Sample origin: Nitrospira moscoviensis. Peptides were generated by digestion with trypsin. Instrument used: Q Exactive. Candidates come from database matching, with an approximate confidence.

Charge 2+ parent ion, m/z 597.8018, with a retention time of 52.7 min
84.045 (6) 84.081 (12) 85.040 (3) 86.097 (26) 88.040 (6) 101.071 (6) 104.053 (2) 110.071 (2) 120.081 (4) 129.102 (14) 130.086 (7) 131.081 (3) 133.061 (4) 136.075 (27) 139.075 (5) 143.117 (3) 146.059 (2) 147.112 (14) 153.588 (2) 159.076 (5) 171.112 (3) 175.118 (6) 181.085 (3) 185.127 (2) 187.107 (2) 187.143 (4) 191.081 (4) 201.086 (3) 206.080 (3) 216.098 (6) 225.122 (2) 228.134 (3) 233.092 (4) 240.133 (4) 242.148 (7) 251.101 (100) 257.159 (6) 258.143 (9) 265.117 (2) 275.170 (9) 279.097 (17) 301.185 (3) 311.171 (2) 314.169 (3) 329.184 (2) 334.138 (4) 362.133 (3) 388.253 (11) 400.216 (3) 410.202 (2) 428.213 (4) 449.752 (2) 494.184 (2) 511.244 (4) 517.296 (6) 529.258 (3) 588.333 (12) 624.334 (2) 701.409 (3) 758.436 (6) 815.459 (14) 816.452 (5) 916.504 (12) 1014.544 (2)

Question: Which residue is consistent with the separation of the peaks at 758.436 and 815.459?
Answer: The match is glycine (G): gap 57.023, residue mass 57.021.

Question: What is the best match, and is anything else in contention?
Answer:
1) DYTGGLAELQK (99%)

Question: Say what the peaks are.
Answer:
Imm-E-H2O: 84.045
Imm-K-NH3: 84.081
Imm-L/I: 86.097
a1+: 88.040
Imm-Q: 101.071
y1-H2O+: 129.102
y1-NH3+: 130.086
int(TG-CO): 131.081
Imm-Y: 136.075
int(GL-CO): 143.117
y1+: 147.112
int(TG): 159.076
int(GL): 171.112
int(LA): 185.127
int(AE): 201.086
int(TGG): 216.098
int(GGL): 228.134
int(LQ): 242.148
a2+: 251.101
y2-H2O+: 257.159
y2-NH3+: 258.143
int(YT): 265.117
y2+: 275.170
b2+: 279.097
int(LAE): 314.169
b3-H2O+: 362.133
y3+: 388.253
y9-H2O++: 449.752
b5+: 494.184
y4+: 517.296
y5+: 588.333
y6+: 701.409
y7+: 758.436
y8+: 815.459
y9+: 916.504